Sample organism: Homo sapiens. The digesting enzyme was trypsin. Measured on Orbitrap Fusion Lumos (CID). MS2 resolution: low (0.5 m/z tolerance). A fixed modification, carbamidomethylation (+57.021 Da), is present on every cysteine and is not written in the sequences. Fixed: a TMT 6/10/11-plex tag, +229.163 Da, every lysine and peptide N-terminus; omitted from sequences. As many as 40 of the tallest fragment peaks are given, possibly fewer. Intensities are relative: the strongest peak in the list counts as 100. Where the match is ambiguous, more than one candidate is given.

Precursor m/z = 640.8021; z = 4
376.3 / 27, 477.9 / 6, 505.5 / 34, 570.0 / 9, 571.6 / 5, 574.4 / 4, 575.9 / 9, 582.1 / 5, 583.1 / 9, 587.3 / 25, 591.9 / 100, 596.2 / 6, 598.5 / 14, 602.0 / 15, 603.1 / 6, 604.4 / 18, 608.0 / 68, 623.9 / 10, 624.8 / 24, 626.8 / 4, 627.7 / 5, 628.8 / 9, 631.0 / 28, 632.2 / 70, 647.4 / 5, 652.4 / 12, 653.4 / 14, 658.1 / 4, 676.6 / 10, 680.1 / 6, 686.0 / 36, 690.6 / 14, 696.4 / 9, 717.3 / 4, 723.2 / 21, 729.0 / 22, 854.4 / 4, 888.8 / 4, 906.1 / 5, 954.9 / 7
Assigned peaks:
y_1 +K	376.3
y_2 +E	505.5
y_3 +F	652.4
b_6++	598.5
b_10++	854.4
b_10+++	570.0
b_12++ +SN	954.9
b_13+++ +F	686.0
b_12-H3PO4++	906.1
Call: RKPSTS[Phospho]DDS[Phospho]DSNFEK [25%]; else RKPS[Phospho]TSDDS[Phospho]DSNFEK [15%]; else RKPST[Phospho]SDDS[Phospho]DSNFEK [10%]; else RKPS[Phospho]TS[Phospho]DDSDSNFEK [10%]
Measured neutral mass: 2559.179 Da